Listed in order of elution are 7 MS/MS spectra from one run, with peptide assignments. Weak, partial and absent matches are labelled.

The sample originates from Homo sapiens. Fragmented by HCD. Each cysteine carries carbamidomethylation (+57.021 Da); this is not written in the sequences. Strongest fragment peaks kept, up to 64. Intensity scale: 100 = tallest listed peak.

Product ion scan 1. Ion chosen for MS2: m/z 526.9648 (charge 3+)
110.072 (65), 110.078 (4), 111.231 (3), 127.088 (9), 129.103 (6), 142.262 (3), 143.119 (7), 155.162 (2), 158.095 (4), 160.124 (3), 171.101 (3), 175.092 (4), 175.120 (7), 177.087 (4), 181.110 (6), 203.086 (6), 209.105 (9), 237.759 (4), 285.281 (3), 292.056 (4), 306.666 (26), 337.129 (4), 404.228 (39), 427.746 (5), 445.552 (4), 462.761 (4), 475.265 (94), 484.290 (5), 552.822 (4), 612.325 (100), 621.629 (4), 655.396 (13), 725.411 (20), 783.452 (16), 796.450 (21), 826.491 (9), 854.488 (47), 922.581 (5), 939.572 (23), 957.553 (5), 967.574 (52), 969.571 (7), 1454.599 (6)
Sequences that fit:
1. KQLNRITLHANDR [low, 55%]
Ion assignments: 110.072 imm H; 158.095 y_1-17; 175.120 y_1; 484.290 b_4

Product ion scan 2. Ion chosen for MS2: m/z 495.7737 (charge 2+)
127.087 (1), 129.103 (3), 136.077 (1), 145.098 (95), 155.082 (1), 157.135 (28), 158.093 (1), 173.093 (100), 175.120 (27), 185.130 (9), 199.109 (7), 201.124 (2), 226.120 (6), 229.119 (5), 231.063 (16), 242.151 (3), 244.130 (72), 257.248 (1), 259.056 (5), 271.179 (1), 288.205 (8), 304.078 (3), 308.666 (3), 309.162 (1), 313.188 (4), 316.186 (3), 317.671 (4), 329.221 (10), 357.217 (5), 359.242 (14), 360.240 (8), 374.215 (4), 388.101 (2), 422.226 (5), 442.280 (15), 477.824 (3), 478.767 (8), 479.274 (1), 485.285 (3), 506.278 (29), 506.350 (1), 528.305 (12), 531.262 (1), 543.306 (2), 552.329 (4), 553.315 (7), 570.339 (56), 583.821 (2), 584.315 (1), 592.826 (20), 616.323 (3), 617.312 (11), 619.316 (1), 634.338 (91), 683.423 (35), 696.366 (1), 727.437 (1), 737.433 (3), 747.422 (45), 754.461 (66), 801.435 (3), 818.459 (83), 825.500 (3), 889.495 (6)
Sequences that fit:
1. TAAIQM[+15.9949]AIR [high, 99%]
Mods: oxidation on M6; Mass error: +0.0 ppm; Backbone bonds with an ion: 8 of 8; Source protein: Differentially expressed in FDCP 6 homolog (DEF6, Q9H4E7); Residues: 304-312
Ion assignments: 145.098 a_2; 155.082 b_2-18; 157.135 internal-AI-28; 158.093 y_1-17; 173.093 b_2; 175.120 y_1; 185.130 internal-AI; 226.120 b_3-18; 242.151 internal-IQ; 244.130 b_3; 271.179 y_2-17; 288.205 y_2; 309.162 y_5-17^2; 313.188 internal-AIQ; 317.671 y_5^2; 329.221 a_4; 357.217 b_4; 359.242 y_3; 374.215 y_6^2; 442.280 y_4-64; 506.278 y_4; 570.339 y_5-64; 617.312 y_5-17; 634.338 y_5; 683.423 y_6-64; 747.422 y_6; 754.461 y_7-64; 801.435 y_7-17; 818.459 y_7; 825.500 y_8-64; 889.495 y_8

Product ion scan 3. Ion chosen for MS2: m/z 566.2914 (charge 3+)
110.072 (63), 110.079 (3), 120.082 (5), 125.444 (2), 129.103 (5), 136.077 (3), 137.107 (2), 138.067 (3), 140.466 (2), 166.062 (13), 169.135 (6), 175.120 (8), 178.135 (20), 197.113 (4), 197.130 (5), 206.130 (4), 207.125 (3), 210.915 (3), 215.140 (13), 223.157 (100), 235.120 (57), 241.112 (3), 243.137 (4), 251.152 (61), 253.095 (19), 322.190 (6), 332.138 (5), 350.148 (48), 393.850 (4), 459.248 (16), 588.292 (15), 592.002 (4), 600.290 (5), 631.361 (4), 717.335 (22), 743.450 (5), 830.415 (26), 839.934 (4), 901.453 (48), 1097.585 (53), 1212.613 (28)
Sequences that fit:
1. HIPHDPVALEEHFR [high, 99%]
Mods: none; Mass error: +2.5 ppm; Backbone bonds with an ion: 10 of 13; Source protein: Differentially expressed in FDCP 6 homolog (DEF6, Q9H4E7); Residues: 43-56
Ion assignments: 110.072 imm H; 120.082 imm F; 169.135 internal-PV-28; 175.120 y_1; 197.130 internal-PV; 207.125 internal-PH-28; 223.157 a_2; 235.120 internal-PH; 243.137 b_4^2; 251.152 b_2; 253.095 internal-HD; 322.190 y_2; 350.148 internal-PHD; 459.248 y_3; 588.292 y_4; 600.290 b_5; 717.335 y_5; 830.415 y_6; 901.453 y_7; 1097.585 y_9; 1212.613 y_10

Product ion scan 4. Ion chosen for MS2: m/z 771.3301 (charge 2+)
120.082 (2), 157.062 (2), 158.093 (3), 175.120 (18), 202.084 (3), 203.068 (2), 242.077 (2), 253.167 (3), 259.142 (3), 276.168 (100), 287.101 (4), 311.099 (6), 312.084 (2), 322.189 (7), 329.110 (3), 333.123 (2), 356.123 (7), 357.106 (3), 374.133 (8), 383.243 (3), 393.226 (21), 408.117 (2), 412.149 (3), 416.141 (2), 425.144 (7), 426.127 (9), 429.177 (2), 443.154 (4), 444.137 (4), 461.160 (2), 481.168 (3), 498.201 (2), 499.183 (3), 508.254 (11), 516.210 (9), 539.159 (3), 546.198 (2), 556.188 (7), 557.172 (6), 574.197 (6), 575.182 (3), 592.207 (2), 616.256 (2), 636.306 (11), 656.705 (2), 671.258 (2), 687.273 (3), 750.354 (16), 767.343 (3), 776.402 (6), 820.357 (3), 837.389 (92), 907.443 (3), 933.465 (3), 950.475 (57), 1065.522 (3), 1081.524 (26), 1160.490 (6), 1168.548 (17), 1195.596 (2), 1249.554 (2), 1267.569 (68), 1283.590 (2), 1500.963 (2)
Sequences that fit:
1. SN[+0.9840]GNSMLSNQDAFR [fairly high, 85%]
Mods: deamidation on N2; Mass error: -7.8 ppm; Backbone bonds with an ion: 10 of 13; Source protein: Differentially expressed in FDCP 6 homolog (DEF6, Q9H4E7); Residues: 107-120
Ion assignments: 120.082 imm F; 158.093 y_1-17; 175.120 y_1; 202.084 internal-NS; 203.068 b_2; 242.077 b_3-18; 287.101 internal-N[+0.9840]GN; 322.189 y_2; 333.123 internal-NSM; 356.123 b_4-18; 357.106 b_4-17; 374.133 b_4; 393.226 y_3; 429.177 internal-NQDA; 443.154 b_5-18; 444.137 b_5-17; 461.160 b_5; 508.254 y_4; 574.197 b_6-18; 575.182 b_6-17; 592.207 b_6; 750.354 y_6; 820.357 y_7-17; 837.389 y_7; 950.475 y_8; 1081.524 y_9; 1168.548 y_10

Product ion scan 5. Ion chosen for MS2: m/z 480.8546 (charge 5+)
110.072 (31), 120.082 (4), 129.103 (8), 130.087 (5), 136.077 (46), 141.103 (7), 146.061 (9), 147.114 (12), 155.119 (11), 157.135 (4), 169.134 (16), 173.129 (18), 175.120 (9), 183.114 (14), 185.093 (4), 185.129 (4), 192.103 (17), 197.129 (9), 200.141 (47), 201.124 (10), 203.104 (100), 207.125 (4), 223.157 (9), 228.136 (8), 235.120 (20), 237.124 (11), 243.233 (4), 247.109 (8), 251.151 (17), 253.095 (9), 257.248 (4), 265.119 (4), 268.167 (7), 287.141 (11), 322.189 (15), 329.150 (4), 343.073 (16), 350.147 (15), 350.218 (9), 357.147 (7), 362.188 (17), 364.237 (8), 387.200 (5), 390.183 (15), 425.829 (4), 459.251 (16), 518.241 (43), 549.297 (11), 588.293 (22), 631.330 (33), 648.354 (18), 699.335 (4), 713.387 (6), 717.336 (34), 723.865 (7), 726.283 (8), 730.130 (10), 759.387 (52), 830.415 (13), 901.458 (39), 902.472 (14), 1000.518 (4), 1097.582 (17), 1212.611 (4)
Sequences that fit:
1. NLYTVLHIPHDPVALEEHFR [high, 99%]
Mods: none; Mass error: -0.8 ppm; Backbone bonds with an ion: 11 of 19; Source protein: Differentially expressed in FDCP 6 homolog (DEF6, Q9H4E7); Residues: 37-56
Ion assignments: 110.072 imm H; 120.082 imm F; 136.077 imm Y; 175.120 y_1; 200.141 a_2; 228.136 b_2; 268.167 internal-PVA; 322.189 y_2; 350.147 internal-PHD; 350.218 internal-VLH; 364.237 internal-LHI; 459.251 y_3; 549.297 y_9^2; 588.293 y_4; 717.336 y_5; 723.865 y_12^2; 830.415 y_6; 901.458 y_7; 1097.582 y_9; 1212.611 y_10

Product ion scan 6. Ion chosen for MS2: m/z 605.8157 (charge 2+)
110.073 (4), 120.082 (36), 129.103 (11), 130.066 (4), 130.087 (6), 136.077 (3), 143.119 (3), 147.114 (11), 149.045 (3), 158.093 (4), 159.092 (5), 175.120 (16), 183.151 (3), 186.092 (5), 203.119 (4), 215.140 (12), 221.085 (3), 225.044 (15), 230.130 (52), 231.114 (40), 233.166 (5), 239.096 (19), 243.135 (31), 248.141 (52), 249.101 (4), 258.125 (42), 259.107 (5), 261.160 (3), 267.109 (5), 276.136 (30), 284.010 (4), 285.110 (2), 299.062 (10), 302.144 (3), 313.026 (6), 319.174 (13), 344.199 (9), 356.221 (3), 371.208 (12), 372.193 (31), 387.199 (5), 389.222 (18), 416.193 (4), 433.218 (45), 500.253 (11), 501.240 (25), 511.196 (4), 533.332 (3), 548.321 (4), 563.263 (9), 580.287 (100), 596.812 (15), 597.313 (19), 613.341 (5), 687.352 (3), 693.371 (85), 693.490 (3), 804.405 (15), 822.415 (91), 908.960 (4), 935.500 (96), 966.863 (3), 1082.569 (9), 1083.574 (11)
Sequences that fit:
1. QFLELFNSGR [high, 99%]
Mods: none; Mass error: +2.2 ppm; Backbone bonds with an ion: 8 of 9; Source protein: Differentially expressed in FDCP 6 homolog (DEF6, Q9H4E7); Residues: 183-192
Ion assignments: 120.082 imm F; 158.093 y_1-17; 175.120 y_1; 215.140 internal-LE-28; 233.166 internal-FL-28; 243.135 internal-LE; 248.141 a_2; 258.125 b_2-18; 259.107 b_2-17; 261.160 internal-FL; 276.136 b_2; 302.144 y_3-17; 319.174 y_3; 356.221 internal-LEL; 371.208 b_3-18; 372.193 b_3-17; 389.222 b_3; 416.193 y_4-17; 433.218 y_4; 500.253 b_4-18; 501.240 b_4-17; 563.263 y_5-17; 580.287 y_5; 596.812 precursor-18^2; 597.313 precursor-18^2+i; 613.341 b_5-18; 693.371 y_6; 804.405 y_7-18; 822.415 y_7; 935.500 y_8; 1082.569 y_9; 1083.574 y_9+i

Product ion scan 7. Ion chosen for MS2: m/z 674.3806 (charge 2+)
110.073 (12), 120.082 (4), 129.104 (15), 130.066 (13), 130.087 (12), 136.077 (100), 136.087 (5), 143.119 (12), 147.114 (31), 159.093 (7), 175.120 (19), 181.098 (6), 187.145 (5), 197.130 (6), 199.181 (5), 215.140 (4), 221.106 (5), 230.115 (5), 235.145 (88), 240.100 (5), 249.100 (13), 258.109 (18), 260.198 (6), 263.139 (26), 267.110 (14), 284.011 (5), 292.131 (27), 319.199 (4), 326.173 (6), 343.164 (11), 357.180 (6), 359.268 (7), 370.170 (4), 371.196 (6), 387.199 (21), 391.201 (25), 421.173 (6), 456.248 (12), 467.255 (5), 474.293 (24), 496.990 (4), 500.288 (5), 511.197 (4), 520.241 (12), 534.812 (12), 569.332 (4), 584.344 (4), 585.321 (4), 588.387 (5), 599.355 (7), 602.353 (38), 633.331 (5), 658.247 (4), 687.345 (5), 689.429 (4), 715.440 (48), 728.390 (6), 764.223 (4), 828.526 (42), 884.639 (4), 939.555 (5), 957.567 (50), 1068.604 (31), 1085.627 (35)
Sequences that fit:
1. VYQELIQDVLK [high, 99%]
Mods: none; Mass error: +1.5 ppm; Backbone bonds with an ion: 9 of 10; Source protein: Differentially expressed in FDCP 6 homolog (DEF6, Q9H4E7); Residues: 209-219
Ion assignments: 129.104 y_1-18; 130.087 y_1-17; 136.077 imm Y; 147.114 y_1; 230.115 internal-QE-28; 235.145 a_2; 240.100 internal-QE-18; 258.109 internal-QE; 260.198 y_2; 263.139 b_2; 292.131 internal-YQ; 343.164 internal-QDV; 357.180 internal-IQD; 359.268 y_3; 371.196 internal-QEL; 391.201 b_3; 421.173 internal-YQE; 456.248 internal-IQDV; 474.293 y_4; 520.241 b_4; 584.344 y_5-18; 585.321 y_5-17; 602.353 y_5; 633.331 b_5; 715.440 y_6; 828.526 y_7; 939.555 y_8-18; 957.567 y_8; 1068.604 y_9-17; 1085.627 y_9